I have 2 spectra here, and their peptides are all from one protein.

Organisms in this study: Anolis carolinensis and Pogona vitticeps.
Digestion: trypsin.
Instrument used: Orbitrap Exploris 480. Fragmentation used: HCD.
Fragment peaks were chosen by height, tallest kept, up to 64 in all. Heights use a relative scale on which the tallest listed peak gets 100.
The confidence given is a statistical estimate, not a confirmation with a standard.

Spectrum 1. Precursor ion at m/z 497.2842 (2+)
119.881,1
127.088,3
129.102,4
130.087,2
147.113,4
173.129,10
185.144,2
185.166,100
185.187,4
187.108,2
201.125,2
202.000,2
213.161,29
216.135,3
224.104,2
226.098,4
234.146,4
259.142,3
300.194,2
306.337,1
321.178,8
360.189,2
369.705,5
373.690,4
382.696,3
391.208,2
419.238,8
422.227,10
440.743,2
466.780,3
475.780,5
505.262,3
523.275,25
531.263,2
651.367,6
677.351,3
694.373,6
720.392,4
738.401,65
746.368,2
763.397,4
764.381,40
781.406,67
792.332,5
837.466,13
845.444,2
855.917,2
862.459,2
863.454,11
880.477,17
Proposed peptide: IVSK(+43.01)TTSSK
Estimated confidence: fairly high
Ion assignments:
mz,ion
129.102,y1-H2O
130.087,y1-NH3
147.113,y1
185.166,a2
187.108,internal-VS
213.161,b2
216.135,y2-H2O
234.146,y2
259.142,internal-SK(+43.01)
300.194,b3
321.178,y3
360.189,internal-SK(+43.01)T
382.696,y7-NH3^2
391.208,y7^2
422.227,y4
440.743,y8^2
505.262,y5-H2O
523.275,y5
677.351,y6-NH3
694.373,y6
763.397,y7-H2O
764.381,y7-NH3
781.406,y7
862.459,y8-H2O
863.454,y8-NH3
880.477,y8

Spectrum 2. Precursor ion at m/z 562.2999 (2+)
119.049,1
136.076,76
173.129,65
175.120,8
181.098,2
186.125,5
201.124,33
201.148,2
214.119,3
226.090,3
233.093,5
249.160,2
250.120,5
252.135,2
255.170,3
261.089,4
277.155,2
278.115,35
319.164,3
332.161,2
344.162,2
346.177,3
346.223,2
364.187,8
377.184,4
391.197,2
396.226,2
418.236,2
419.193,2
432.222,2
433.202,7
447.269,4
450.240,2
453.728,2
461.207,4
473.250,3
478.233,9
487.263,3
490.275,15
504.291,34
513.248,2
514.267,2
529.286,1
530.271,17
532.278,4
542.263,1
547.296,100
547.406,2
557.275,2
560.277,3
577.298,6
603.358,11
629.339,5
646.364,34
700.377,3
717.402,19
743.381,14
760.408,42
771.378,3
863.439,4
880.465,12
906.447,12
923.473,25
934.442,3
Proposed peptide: SLYNVGGSK(+43.01)R
Estimated confidence: fairly high
Ion assignments:
mz,ion
136.076,immonium Y
173.129,a2
175.120,y1
186.125,internal-NV-CO
201.124,b2
214.119,internal-NV
249.160,internal-LY-CO
250.120,internal-YN-CO
277.155,internal-LY
278.115,internal-YN
346.177,b3-H2O
346.223,y2
364.187,b3
377.184,internal-YNV
391.197,internal-LYN
453.728,y8-NH3^2
461.207,b4-NH3
473.250,y4-NH3
478.233,b4
490.275,y4
529.286,y5-H2O
530.271,y5-NH3
547.296,y5
560.277,b5-NH3
577.298,b5
629.339,y6-NH3
646.364,y6
743.381,y7-NH3
760.408,y7
906.447,y8-NH3
923.473,y8

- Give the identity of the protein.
  Keratin, type II cytoskeletal 6A-like (LOC110090296, A0A6J0VBD4, Pogona vitticeps).

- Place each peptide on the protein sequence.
  SLYNVGGSKR (63-72), IVSKTTSSK (595-603).

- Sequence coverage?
  Residues covered: 19; residues in the protein: 607; coverage: 3%.